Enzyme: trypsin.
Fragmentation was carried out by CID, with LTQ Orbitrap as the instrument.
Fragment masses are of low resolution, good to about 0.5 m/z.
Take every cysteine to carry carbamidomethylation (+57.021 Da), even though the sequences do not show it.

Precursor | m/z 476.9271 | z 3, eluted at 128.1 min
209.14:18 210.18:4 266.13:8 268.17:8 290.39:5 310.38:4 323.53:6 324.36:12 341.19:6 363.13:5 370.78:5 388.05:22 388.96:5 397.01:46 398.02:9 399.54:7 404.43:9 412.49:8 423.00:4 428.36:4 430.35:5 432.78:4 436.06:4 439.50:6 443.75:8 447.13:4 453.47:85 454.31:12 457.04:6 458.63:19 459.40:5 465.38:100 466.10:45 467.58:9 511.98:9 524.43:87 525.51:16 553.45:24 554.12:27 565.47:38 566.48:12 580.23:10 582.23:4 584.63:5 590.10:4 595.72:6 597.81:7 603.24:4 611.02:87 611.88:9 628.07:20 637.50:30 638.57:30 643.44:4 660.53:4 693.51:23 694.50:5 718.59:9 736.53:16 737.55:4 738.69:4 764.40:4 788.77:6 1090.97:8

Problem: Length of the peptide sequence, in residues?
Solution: The peptide is 13 residues long.

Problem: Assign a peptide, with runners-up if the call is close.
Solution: AHDAGIKVIAYDR - confident, 99%

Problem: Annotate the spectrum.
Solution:
209.14,b2+
290.39,y2+
324.36,b3+
388.05,b8-H2O++
397.01,b8++
453.47,b9++ or y3+
524.43,y4+
525.51,y4+ iso1
553.45,y10++
565.47,b6+
566.48,b6+ iso1
611.02,y11++
628.07,b12++
637.50,y5+
693.51,b7+
694.50,b7+ iso1
718.59,y6-H2O+
736.53,y6+
737.55,y6+ iso1